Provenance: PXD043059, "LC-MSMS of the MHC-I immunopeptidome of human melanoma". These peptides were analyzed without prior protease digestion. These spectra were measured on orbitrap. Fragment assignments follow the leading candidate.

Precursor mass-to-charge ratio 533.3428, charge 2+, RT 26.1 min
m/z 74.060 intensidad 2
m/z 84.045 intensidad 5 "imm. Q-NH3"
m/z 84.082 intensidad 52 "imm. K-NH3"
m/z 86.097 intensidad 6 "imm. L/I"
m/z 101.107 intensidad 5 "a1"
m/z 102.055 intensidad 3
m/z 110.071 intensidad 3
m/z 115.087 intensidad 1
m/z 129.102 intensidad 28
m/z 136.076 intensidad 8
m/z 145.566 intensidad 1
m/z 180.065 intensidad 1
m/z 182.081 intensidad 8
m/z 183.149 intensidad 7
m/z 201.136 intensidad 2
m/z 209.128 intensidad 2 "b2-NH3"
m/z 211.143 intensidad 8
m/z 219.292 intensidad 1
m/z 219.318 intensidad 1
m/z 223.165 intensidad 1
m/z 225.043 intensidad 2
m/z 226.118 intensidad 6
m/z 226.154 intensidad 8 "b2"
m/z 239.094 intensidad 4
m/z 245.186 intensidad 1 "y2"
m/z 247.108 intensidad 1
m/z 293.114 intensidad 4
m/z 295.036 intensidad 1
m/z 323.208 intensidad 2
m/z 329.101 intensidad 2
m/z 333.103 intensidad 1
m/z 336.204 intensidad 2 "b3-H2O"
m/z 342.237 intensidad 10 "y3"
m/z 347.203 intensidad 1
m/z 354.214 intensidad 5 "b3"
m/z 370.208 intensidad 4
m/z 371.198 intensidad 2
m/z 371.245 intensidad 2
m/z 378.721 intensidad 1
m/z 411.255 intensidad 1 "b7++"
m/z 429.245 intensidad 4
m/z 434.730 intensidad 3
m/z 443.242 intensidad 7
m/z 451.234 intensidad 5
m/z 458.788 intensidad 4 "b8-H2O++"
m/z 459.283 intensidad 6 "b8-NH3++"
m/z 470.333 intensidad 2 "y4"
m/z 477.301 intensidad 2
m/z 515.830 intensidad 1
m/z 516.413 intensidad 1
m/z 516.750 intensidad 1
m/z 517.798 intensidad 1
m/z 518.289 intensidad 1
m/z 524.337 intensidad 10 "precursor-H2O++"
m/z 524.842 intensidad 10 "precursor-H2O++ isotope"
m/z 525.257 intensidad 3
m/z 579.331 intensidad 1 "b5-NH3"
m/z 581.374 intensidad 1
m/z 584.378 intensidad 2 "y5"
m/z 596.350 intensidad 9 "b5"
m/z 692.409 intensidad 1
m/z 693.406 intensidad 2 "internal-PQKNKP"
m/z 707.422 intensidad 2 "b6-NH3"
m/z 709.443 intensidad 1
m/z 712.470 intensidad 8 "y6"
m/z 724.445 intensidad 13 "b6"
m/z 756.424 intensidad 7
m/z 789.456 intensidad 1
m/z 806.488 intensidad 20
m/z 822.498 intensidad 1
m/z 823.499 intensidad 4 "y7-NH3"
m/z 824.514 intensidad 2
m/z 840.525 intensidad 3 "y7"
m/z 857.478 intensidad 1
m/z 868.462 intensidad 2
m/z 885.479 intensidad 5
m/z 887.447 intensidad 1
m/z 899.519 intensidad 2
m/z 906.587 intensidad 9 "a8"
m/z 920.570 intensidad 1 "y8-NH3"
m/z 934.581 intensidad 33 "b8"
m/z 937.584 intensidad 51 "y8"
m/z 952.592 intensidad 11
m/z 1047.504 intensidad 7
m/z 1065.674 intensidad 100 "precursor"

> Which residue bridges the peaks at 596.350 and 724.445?
They sit 128.095 apart, and that matches lysine (K) (residue mass 128.095).

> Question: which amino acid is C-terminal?
Residue: leucine or isoleucine (L/I).

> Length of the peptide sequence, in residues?
It contains 9 residues.

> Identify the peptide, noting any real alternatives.
1. KPQKNKPLL | 99%

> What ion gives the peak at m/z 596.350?
What appears at m/z 596.350 is b5, namely the first 5 residues (KPQKN), charge 1+.